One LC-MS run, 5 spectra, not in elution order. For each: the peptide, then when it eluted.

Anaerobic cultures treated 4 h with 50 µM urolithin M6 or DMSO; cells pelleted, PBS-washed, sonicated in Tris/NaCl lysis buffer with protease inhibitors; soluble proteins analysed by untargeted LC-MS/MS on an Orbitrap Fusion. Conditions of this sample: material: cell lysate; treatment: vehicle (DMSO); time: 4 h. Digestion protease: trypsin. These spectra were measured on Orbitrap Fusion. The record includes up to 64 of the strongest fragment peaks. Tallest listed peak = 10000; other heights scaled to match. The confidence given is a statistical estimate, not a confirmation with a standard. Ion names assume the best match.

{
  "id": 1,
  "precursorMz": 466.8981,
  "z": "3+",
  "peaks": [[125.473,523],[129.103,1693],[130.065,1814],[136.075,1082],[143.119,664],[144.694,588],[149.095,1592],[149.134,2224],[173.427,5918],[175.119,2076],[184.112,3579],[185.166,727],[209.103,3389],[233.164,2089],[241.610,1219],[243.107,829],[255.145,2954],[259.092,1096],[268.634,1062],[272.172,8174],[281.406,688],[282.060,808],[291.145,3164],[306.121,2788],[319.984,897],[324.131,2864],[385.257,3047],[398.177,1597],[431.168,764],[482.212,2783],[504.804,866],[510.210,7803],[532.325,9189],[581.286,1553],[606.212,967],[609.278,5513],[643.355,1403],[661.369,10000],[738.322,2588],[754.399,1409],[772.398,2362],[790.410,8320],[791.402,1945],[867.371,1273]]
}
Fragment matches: 175.12 [y1] | 209.10 [b2] | 255.15 [y2-NH3] | 259.09 [int(EE)] | 272.17 [y2] | 306.12 [b3-H2O] | 324.13 [b3] | 385.26 [y3] | 482.21 [a4] | 510.21 [b4] | 532.33 [y4] | 581.29 [a5] | 609.28 [b5] | 643.36 [y5-H2O] | 661.37 [y5] | 738.32 [b6] | 772.40 [y6-H2O] | 790.41 [y6] | 867.37 [b7]
Shortlist:
1) HADWVEEFLPR | 0.99
Retention time: 114.8 min

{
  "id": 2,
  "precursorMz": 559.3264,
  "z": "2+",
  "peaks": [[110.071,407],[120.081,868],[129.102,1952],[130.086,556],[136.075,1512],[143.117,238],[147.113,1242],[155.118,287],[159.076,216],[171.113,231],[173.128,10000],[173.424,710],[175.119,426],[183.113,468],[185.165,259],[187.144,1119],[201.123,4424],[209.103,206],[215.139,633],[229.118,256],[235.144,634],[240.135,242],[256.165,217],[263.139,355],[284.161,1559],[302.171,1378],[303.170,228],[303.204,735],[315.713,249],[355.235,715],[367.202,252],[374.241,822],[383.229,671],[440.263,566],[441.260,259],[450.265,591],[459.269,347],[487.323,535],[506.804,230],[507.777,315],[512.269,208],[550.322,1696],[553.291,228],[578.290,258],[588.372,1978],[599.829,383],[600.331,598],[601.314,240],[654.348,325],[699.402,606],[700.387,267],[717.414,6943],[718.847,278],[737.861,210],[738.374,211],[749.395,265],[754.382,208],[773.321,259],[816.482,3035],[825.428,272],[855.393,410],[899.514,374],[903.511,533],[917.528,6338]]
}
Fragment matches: 129.10 [y1-H2O] | 130.09 [y1-NH3] | 147.11 [y1] | 173.13 [a2] | 183.11 [b2-H2O] | 187.14 [int(LT-CO)] | 201.12 [b2] | 215.14 [int(LT)] | 229.12 [int(VE)] | 284.16 [b3-H2O] | 302.17 [b3] | 303.20 [y3] | 374.24 [y4] | 383.23 [b4-H2O] | 450.27 [y9-H2O++] | 459.27 [y9++] | 487.32 [y5] | 506.80 [y10-H2O++] | 512.27 [b5-H2O] | 550.32 [precursor-H2O++] | 588.37 [y6] | 699.40 [y7-H2O] | 700.39 [y7-NH3] | 717.41 [y7] | 816.48 [y8] | 899.51 [y9-H2O] | 917.53 [y9]
Shortlist:
1) SLTVETLAGVK | 0.99
Retention time: 89.5 min

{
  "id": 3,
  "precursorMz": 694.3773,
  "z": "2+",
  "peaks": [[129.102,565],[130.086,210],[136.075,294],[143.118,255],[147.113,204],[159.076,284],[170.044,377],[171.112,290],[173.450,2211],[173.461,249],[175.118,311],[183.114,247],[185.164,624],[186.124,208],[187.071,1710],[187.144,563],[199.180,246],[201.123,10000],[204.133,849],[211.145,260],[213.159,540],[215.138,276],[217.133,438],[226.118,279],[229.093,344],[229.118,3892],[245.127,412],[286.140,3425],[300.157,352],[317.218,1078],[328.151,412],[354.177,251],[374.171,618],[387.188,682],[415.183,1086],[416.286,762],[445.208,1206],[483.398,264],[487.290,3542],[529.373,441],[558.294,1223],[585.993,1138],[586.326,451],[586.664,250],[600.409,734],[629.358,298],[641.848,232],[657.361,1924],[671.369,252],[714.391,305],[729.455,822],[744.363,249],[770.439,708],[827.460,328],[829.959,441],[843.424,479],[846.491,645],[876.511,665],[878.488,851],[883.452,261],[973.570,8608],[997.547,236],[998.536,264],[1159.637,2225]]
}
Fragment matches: 129.10 [y1-H2O] | 130.09 [y1-NH3] | 143.12 [int(IG-CO)] | 147.11 [y1] | 159.08 [int(GE-CO)] | 171.11 [int(IG)] | 185.16 [int(LV-CO)] | 186.12 [y2-H2O] | 187.07 [int(GE)] | 201.12 [a2] | 204.13 [y2] | 213.16 [int(LV)] | 217.13 [int(PF-CO)] | 229.12 [b2] | 245.13 [int(PF)] | 286.14 [b3] | 300.16 [int(IGE)] | 317.22 [y3] | 374.17 [int(EPF)] | 387.19 [a4] | 415.18 [b4] | 416.29 [y4] | 445.21 [int(PFEA)] | 487.29 [y9++] | 529.37 [y5] | 558.29 [int(PFEAL)] | 600.41 [y6] | 657.36 [int(PFEALV)] | 729.46 [y7] | 876.51 [y8] | 973.57 [y9] | 1159.64 [y11]
Shortlist:
1) DIGEPFEALVLGK | 0.99
Retention time: 141.2 min

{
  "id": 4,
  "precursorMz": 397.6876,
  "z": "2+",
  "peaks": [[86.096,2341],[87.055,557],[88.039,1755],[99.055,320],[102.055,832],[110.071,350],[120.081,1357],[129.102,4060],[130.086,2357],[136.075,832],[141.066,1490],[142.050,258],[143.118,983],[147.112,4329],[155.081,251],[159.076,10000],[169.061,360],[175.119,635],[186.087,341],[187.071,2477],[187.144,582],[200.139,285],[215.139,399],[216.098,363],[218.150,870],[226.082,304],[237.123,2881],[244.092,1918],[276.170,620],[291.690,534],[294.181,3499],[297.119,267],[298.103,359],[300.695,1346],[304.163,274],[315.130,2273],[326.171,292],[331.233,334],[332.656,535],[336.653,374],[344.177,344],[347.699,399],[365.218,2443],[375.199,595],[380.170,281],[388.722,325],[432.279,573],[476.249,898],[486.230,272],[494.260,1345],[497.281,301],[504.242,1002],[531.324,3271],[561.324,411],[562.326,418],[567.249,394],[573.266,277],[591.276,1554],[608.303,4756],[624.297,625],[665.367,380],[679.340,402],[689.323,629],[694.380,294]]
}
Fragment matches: 87.06 [imm N] | 88.04 [a1] | 102.06 [imm E] | 120.08 [imm F] | 129.10 [y1-H2O] | 130.09 [y1-NH3] | 147.11 [y1] | 159.08 [a2] | 169.06 [b2-H2O] | 186.09 [int(AN)] | 187.07 [b2] | 216.10 [int(NE-CO)] | 226.08 [int(NE-H2O)] | 244.09 [int(NE)] | 276.17 [y2-H2O] | 294.18 [y2] | 297.12 [int(ANE-H2O)] | 315.13 [int(ANE)] | 365.22 [y3] | 476.25 [y4-H2O] | 494.26 [y4] | 591.28 [y5-NH3] | 608.30 [y5] | 679.34 [y6]
Shortlist:
1) DANEAFK | 0.99
Retention time: 38.0 min

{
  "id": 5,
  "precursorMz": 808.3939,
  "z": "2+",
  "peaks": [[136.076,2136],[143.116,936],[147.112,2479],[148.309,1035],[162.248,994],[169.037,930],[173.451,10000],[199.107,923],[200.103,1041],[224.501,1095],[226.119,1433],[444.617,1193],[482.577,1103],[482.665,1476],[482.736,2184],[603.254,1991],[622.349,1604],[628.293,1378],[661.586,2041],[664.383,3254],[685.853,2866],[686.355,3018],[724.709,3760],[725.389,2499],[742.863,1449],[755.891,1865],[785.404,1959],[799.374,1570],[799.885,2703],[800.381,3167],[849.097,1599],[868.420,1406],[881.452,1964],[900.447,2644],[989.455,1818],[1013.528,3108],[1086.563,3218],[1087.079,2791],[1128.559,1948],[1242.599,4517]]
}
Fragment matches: 136.08 [imm Y] | 147.11 [y1] | 603.25 [b5] | 622.35 [y5] | 685.85 [y11++] | 686.36 [y11++ iso1] | 742.86 [y12++] | 785.40 [y6] | 799.37 [precursor-H2O++] | 799.89 [precursor-NH3++] | 800.38 [precursor-NH3++ iso1] | 900.45 [y7] | 1013.53 [y8] | 1128.56 [y9] | 1242.60 [y10]
Shortlist:
1) MNKNDIDYTNFIK | 0.99
Retention time: 88.1 min